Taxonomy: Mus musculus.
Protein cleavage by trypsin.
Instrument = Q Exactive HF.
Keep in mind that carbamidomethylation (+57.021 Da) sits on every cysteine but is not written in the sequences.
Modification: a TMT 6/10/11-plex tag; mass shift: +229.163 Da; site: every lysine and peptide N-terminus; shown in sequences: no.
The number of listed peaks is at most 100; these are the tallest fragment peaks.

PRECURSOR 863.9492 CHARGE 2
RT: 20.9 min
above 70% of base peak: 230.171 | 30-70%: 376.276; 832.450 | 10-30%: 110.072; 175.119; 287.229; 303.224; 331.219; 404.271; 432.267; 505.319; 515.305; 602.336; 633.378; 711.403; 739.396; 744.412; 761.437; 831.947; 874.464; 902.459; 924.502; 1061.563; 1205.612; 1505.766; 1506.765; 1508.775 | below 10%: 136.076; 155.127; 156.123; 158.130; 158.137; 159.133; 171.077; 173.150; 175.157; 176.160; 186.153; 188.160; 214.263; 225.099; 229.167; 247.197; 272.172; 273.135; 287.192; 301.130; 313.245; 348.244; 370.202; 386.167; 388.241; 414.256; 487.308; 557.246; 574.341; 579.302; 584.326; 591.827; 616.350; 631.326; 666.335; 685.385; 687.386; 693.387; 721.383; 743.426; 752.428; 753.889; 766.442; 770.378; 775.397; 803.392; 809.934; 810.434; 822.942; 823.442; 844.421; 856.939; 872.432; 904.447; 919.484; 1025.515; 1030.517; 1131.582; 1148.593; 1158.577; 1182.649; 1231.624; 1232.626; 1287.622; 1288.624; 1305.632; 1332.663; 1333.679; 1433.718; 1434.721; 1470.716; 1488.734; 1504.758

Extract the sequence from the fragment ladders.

Precursor m/z 863.9492, charge 2+, neutral mass 1725.884 Da.

We read the y series from the C-terminus, starting from water plus a proton (19.018):
y1 376.276: +357.258 = K(+229.16)
y2 505.319: +129.043 = E
y3 633.378: +128.059 = Q
y4 761.437: +128.059 = Q
y5 924.502: +163.065 = Y
y6 1061.563: +137.061 = H
y7 1148.593: +87.030 = S
From the last y ion to the intact peptide (MH+): 578.30 = a gap that could be W + Y, after taking off the terminal +229.16

With a proton (1.007) as the starting point, the b ladder from the N-terminus reads:
b1 331.219: +330.212 = T with the terminal +229.16
b2 432.267: +101.048 = T
b3 579.302: +147.035 = M(+15.99)
b4 666.335: +87.033 = S
b5 803.392: +137.057 = H

Result: TTM(ox)SHYQQEK, 1725.876 Da (calculated).

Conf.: secure, 99%
Labelled peaks: 376.276 y1; 505.319 y2; 633.378 y3; 761.437 y4; 924.502 y5; 1061.563 y6; 1148.593 y7; 331.219 b1; 432.267 b2; 579.302 b3; 666.335 b4; 803.392 b5; 487.308 y2-H2O; 616.350 y3-NH3; 743.426 y4-H2O; 744.412 y4-NH3; 1231.624 y8-CH4SO; 414.256 b2-H2O; 515.305 b3-CH4SO; 602.336 b4-CH4SO; 739.396 b5-CH4SO; 902.459 b6-CH4SO; 1030.517 b7-CH4SO; 1158.577 b8-CH4SO; 1287.622 b9-CH4SO; 303.224 a1; 404.271 a2; 775.397 a5; 831.947 precursor-CH4SO^2; 386.167 int. QQE; 557.246 int. HYQQ; 110.072 imm H; 136.076 imm Y; 230.171 tag ion; 1232.626 y8-CH4SO iso1; 1288.624 b9-CH4SO iso1